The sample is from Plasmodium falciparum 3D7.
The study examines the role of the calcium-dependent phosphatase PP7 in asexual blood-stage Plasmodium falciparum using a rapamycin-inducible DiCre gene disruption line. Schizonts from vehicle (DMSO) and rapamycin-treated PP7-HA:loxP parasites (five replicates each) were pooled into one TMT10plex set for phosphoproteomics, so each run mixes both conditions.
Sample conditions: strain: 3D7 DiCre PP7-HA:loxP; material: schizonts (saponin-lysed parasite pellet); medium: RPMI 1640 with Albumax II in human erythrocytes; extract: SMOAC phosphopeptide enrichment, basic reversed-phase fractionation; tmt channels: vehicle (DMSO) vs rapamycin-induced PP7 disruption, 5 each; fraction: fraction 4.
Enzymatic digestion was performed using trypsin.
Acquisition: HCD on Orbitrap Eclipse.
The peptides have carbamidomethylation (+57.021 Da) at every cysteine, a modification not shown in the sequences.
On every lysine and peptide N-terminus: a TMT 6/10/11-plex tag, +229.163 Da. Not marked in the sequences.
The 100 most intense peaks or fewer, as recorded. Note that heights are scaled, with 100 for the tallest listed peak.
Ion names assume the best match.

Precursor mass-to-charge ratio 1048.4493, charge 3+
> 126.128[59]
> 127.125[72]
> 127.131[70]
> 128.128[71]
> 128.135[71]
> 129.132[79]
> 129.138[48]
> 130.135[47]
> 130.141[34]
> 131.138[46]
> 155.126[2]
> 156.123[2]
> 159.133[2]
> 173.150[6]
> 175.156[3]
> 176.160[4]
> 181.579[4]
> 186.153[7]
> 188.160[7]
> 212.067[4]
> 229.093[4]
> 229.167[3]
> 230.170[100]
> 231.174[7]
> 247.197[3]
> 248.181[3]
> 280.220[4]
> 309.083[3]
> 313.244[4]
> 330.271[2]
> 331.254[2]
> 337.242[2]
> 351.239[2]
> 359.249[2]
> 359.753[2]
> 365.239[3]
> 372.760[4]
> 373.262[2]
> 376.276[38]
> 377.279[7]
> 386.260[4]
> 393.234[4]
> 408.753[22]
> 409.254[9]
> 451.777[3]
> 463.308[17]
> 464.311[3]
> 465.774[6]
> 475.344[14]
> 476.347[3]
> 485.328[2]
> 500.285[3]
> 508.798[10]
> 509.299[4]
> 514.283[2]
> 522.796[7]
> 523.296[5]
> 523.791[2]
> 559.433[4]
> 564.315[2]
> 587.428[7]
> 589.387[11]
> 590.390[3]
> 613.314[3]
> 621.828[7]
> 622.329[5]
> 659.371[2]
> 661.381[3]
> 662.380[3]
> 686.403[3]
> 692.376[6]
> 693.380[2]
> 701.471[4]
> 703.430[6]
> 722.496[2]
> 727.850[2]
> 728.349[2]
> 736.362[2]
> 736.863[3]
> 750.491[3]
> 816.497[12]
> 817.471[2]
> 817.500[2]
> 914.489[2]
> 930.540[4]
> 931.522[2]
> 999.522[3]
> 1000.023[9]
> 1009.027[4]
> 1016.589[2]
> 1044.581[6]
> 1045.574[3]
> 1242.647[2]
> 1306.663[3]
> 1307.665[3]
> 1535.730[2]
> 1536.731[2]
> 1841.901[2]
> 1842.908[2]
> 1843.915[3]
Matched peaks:
376.28 → y1 +K
475.34 → y2 +V
589.39 → y3 +N
703.43 → y4 +N
817.47 → y5 +N
931.52 → y6 +N
587.43 → b1 +K
701.47 → b2 +N
351.24 → b2^2
816.50 → b3 +D
408.75 → b3^2
930.54 → b4 +N
465.77 → b4^2
1044.58 → b5 +N
522.80 → b5^2
359.25 → y1-NH3
686.40 → y4-NH3
914.49 → y6-NH3
514.28 → b5-NH3^2
1242.65 → b7-CH4SO
559.43 → a1
1016.59 → a5
230.17 → intact tag
126.13 → reporter ion
127.13 → reporter ion
127.13 → reporter ion
128.13 → reporter ion
128.14 → reporter ion
129.13 → reporter ion
129.14 → reporter ion
130.14 → reporter ion
130.14 → reporter ion
131.14 → reporter ion
231.17 → intact tag iso1
377.28 → y1 iso1
409.25 → b3^2 iso1
476.35 → y2 iso1
523.30 → b5^2 iso1
590.39 → y3 iso1
817.50 → b3 iso1
Possible identities:
1. KNDNNM(ox)DNDS(ph)S(ph)DNNNNNNVK (confidence 99%)
Chemical formula: C108[13C]12H196N35[15N]3O54P2S; Theoretical neutral mass: 3142.3269 Da; Precursor error: -0.3 ppm; Intensity explained: 80%; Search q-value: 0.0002; From protein: Phosphoinositide phospholipase C (PF3D7_1013500, Q8IJR0); Residues: 912-931; Protein's organism: Plasmodium falciparum; Precursor neutral mass: 3142.326 Da; Order not fixed by the main ion series: M6-N14